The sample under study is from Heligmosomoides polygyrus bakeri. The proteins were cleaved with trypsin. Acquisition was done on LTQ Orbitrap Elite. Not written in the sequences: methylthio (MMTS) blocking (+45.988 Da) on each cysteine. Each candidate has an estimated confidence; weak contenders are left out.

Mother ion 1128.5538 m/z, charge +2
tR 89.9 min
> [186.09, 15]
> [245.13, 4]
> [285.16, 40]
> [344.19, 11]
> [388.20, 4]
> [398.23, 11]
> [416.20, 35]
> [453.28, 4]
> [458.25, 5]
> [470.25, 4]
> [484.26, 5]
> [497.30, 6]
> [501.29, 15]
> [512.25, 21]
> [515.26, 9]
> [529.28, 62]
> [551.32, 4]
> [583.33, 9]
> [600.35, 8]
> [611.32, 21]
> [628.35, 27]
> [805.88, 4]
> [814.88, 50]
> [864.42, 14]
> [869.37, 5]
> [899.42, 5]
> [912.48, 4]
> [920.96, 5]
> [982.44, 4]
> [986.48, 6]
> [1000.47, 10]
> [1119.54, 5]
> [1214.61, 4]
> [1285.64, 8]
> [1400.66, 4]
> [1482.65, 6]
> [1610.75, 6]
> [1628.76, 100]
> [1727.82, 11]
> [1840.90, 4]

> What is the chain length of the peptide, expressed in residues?
It has 21 residues.

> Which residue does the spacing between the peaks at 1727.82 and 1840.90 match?
That is a gap of 113.08, so it matches leucine or isoleucine (L/I) (residue mass 113.08).

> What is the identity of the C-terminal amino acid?
Lysine, i.e. K.

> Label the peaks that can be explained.
186.09,b2
245.13,internal ML
285.16,b3
388.20,a4
416.20,b4
458.25,internal NVML
501.29,a5
512.25,b5-NH3
529.28,b5
600.35,a6
611.32,b6-NH3
628.35,b6
805.88,y15-H2O++
814.88,y15++
864.42,y16++
899.42,y8
920.96,y17++
986.48,y18++
1000.47,y9
1119.54,p-H2O++
1214.61,y11
1285.64,y12
1400.66,y13
1610.75,y15-H2O
1628.76,y15
1727.82,y16
1840.90,y17

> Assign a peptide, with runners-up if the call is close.
ANVMLVPMDATITHDDDAAKK, probability 99%

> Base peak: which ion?
m/z 1628.76 is assigned as y15, that is, the last 15 residues (PMDATITHDDDAAKK), charge 1+.